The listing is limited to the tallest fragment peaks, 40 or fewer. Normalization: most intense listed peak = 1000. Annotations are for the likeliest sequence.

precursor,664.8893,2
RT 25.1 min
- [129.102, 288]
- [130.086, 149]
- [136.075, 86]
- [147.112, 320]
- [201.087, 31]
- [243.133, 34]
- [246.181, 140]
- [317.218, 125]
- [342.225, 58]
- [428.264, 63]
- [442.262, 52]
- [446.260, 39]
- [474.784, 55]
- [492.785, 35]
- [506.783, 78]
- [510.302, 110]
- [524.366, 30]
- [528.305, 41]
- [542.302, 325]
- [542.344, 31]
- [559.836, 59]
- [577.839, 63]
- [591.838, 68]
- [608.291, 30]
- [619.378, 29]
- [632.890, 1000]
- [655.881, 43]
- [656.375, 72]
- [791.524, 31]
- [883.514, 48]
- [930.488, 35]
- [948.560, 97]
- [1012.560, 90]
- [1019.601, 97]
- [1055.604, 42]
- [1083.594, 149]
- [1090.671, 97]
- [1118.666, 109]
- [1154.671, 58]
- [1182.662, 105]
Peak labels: {"147.11": "y1", "246.18": "y2", "317.22": "y3", "446.26": "y4", "342.23": "b3", "883.51": "b8", "442.26": "b8++", "1012.56": "b9", "506.78": "b9++", "1083.59": "b10", "542.30": "b10++", "1182.66": "b11", "591.84": "b11++", "129.10": "y1-H2O", "130.09": "y1-NH3", "948.56": "b9-CH4SO", "1019.60": "b10-CH4SO", "1118.67": "b11-CH4SO", "1055.60": "a10", "1154.67": "a11", "632.89": "precursor-CH4SO++", "655.88": "precursor-H2O++", "656.38": "precursor-NH3++", "201.09": "internal EA", "243.13": "internal LE"}
Top hit: GKRPLM(ox)ALEAVK (confidence 90%)
Modified residues: oxidation on M6 | Formula: C58H105N17O16S | Explained intensity: 82% | Cleavages seen: 5 of 11 | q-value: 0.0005 | Taxon: Prevotella intermedia | Neutral mass: 1327.764 Da | Order not fixed by the main ion series: G1-R3, P4-L8

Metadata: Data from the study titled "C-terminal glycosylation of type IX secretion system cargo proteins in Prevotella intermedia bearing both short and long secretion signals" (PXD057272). Material from Prevotella intermedia ATCC 25611 = DSM 20706 was analysed. Recorded for this sample: strain: ATCC 25611; medium: brain-heart infusion and tryptic soy broth with hemin, vitamin K and cysteine; time: 24 h growth. Proteins were digested with trypsin. The instrument was Orbitrap Fusion Lumos.